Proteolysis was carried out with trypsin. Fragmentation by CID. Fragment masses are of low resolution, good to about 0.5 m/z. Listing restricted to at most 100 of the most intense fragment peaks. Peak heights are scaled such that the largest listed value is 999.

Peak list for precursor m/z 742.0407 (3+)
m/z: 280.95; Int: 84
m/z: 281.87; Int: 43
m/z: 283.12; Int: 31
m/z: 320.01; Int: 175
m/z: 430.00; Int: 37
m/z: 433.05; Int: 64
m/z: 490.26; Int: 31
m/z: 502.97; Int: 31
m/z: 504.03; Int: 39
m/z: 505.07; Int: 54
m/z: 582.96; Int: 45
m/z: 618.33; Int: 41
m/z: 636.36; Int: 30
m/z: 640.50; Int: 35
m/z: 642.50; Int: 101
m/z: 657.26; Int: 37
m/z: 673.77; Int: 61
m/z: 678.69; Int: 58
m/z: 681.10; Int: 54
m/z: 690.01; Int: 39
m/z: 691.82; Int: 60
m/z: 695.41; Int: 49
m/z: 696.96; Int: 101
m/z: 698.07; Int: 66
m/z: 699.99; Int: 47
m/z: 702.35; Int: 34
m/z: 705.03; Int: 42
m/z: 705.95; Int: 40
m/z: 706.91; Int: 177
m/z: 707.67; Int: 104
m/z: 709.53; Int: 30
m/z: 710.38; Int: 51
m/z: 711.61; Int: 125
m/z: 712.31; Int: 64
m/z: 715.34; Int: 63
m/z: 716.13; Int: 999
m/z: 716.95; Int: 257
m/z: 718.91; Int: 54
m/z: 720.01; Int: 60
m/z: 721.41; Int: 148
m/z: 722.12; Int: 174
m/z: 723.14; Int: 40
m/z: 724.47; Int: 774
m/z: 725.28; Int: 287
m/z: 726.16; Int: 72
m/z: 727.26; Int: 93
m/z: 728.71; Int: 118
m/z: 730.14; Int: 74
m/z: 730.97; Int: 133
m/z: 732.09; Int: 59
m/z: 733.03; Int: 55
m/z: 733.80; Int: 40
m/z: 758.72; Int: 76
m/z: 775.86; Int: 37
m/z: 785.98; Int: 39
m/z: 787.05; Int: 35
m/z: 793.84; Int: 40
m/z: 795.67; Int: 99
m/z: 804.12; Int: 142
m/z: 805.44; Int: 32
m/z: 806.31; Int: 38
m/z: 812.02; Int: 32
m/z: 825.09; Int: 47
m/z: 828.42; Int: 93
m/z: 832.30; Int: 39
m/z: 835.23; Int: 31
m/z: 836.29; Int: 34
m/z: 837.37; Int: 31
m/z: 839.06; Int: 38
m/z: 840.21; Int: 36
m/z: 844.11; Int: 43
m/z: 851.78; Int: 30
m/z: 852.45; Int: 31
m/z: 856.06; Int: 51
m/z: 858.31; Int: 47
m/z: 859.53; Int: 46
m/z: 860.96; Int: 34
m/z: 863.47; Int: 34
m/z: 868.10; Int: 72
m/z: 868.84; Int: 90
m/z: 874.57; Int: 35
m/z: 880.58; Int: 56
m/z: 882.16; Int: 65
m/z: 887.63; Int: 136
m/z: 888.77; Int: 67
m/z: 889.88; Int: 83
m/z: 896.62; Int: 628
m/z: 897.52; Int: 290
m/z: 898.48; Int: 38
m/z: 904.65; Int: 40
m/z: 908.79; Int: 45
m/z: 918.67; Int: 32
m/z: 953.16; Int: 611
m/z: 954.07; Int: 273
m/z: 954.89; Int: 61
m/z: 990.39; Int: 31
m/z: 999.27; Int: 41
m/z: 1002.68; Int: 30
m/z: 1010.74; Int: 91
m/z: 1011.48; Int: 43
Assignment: [Carbamidomethyl]-FDLGQDVIDFTGHSLALYR
Confidence in the match: strong, 85%
Competing matches: none of these (very weak, 15%)
Monoisotopic mass: 2223.0960 Da
Explained intensity: 21%
Cleavages seen: 6 of 18
Identified fragments: y12^2 696.96; y14^2 804.12; y16^2 896.62; y17^2 953.16; y18^2 1010.74; b2 320.01; b4 490.26; b7 832.30; b14^2 or y14-NH3^2 795.67; b16^2 or y16-H2O^2 887.63